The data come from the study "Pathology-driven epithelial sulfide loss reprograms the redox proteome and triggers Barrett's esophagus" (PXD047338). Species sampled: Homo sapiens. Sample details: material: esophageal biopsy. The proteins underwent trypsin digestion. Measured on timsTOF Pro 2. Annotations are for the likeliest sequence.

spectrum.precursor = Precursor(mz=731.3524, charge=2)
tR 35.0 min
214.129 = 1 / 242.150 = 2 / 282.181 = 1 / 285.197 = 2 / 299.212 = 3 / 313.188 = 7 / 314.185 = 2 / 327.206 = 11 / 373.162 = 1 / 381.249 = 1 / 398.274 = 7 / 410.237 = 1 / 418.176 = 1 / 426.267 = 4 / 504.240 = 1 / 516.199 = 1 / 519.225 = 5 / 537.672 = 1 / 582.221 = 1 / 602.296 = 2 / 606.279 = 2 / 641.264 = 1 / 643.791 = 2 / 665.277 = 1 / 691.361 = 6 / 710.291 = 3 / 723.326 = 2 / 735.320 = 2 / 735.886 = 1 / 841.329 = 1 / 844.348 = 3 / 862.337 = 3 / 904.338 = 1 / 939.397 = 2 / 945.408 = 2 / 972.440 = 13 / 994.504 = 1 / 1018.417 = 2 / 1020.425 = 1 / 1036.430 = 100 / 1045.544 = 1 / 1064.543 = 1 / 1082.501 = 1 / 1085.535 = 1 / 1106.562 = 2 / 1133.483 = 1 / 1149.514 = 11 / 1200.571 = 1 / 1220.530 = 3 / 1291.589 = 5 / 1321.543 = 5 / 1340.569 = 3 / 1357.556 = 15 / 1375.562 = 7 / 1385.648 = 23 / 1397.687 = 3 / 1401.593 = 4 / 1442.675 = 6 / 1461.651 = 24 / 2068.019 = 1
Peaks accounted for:
242.150 → b3
282.181 → int(ALP)
313.188 → b4
398.274 → a5
426.267 → b5
606.279 → y5
735.320 → y6
939.397 → y8
1018.417 → y9-H2O
1036.430 → y9
1149.514 → y10
1220.530 → y11
1291.589 → y12
Sequence: VAAALPGM[Oxidation]ESTQDR
Chance of being right: 99%
Not ruled out: -
Modified residues: oxidation on M8; Error: -1.8 ppm; Explained intensity: 45%; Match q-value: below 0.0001; Protein: Ras-related protein Rab-6A (RAB6A, P20340); Organism: Homo sapiens; Precursor neutral mass: 1460.690 Da